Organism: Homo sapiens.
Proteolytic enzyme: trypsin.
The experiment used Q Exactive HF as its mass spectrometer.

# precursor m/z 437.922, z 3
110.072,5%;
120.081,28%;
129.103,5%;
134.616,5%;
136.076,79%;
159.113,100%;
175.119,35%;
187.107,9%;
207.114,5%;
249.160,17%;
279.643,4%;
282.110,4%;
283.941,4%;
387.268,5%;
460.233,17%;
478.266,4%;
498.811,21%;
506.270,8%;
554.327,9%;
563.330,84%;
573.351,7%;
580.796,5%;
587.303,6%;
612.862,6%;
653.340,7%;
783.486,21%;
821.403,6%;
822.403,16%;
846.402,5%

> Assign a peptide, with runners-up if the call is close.
SVEGRPLWVLR (confident)

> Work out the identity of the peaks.
159.113 = a2, 175.119 = y1, 187.107 = b2, 387.268 = y3, 498.811 = y8^2, 554.327 = y9-H2O^2, 563.330 = y9^2, 573.351 = y4, 612.862 = y10^2, 783.486 = y6

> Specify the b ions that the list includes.
b2.

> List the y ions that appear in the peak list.
y1, y3, y4, y6, y8, y9 and y10.

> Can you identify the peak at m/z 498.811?
Ion y8^2 is the peak at m/z 498.811: the last 8 residues (GRPLWVLR), charge 2+.

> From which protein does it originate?
Carboxypeptidase D (CPD, O75976), residues 88 to 98.